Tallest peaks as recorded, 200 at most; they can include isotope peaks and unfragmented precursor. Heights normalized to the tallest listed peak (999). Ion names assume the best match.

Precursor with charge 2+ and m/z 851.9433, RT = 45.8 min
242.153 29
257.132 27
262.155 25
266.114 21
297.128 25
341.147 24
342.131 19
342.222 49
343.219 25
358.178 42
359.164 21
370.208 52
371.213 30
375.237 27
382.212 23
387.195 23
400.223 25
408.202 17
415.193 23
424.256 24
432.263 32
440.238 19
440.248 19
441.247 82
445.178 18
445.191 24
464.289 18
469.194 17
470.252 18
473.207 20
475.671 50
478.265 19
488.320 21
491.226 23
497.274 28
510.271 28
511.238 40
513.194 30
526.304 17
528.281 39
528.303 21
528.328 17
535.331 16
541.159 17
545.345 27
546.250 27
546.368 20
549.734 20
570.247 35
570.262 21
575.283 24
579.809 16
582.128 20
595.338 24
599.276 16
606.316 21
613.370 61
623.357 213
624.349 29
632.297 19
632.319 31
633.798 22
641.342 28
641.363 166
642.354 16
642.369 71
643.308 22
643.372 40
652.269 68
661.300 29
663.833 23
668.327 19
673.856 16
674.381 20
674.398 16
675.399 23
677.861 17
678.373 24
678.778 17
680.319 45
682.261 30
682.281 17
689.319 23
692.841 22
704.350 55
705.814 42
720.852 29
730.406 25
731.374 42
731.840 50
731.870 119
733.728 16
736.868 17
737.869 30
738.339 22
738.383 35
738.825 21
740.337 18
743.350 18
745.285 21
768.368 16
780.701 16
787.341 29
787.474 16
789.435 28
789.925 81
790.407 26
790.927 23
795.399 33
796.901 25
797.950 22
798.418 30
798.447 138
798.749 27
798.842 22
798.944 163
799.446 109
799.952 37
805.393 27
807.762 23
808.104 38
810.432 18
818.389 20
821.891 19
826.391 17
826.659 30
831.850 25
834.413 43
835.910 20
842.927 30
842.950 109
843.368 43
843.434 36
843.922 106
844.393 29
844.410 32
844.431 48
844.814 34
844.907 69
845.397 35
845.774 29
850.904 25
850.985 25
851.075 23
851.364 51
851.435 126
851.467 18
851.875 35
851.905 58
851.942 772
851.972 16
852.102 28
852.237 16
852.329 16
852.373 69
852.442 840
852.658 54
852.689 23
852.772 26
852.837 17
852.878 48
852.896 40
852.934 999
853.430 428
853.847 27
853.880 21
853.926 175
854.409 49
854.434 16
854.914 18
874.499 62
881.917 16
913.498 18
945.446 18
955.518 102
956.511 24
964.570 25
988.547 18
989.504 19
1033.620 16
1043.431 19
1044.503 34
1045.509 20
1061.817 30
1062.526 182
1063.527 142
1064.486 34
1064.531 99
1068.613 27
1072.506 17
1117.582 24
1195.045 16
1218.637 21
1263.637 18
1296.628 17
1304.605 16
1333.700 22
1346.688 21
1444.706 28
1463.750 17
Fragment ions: no assignments
Proposed sequence: unknown

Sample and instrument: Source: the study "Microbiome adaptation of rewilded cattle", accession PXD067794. The sample was prepared from Bos taurus. The sample: material: feces; setting: rewilded free-ranging herd, forest and coastal foraging; extract: microbial cell protein, in-gel tryptic digest. Proteins were subjected to digestion with trypsin. Instrument: timsTOF Pro.